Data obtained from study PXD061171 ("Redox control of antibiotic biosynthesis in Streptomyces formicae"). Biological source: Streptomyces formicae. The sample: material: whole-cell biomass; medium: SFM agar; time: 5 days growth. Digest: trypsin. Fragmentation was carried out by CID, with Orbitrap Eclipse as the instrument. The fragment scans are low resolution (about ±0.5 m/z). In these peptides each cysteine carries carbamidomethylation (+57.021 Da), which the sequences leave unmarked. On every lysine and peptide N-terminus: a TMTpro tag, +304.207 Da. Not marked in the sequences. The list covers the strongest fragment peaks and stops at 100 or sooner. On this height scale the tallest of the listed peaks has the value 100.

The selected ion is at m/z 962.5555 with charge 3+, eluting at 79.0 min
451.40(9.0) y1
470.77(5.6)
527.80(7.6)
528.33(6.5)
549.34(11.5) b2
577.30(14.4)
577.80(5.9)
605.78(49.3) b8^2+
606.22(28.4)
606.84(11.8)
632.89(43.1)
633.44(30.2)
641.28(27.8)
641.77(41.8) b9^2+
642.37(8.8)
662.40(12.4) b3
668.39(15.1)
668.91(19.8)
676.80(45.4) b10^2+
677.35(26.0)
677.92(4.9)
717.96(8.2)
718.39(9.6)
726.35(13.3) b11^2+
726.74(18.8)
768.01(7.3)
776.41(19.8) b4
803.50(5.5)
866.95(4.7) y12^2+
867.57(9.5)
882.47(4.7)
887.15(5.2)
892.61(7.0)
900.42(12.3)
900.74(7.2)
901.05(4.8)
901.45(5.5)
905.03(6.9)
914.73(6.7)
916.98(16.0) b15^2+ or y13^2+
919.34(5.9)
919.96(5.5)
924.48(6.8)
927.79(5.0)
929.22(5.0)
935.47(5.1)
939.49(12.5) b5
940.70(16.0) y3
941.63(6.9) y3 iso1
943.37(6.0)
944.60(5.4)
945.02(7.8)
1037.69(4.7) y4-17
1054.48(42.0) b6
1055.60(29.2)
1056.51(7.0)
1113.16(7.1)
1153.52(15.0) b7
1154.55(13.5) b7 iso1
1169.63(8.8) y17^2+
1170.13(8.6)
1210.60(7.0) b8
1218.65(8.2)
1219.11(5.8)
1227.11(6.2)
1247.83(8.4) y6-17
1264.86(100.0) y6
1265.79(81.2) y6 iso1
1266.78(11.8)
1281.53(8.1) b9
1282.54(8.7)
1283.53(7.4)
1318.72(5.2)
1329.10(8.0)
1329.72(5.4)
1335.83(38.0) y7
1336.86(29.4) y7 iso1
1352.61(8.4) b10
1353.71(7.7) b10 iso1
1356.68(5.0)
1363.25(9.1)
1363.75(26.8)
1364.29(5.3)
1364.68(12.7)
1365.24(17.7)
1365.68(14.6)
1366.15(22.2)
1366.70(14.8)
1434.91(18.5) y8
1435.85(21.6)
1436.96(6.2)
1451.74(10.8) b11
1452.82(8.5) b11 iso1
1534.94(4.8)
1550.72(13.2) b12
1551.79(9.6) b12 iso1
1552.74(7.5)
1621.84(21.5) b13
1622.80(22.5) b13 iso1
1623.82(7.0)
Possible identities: {"EDINYDVGAAVVAPLNGKK": "99%"}
Precursor error: -1.2 ppm; Matched intensity: 50%; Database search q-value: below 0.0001; Protein match: Peptidase (KY5_7578c, A0A291QM55); Protein's organism: Streptomyces formicae; Order taken from the database: E1-D2, P14-N16, G17-K18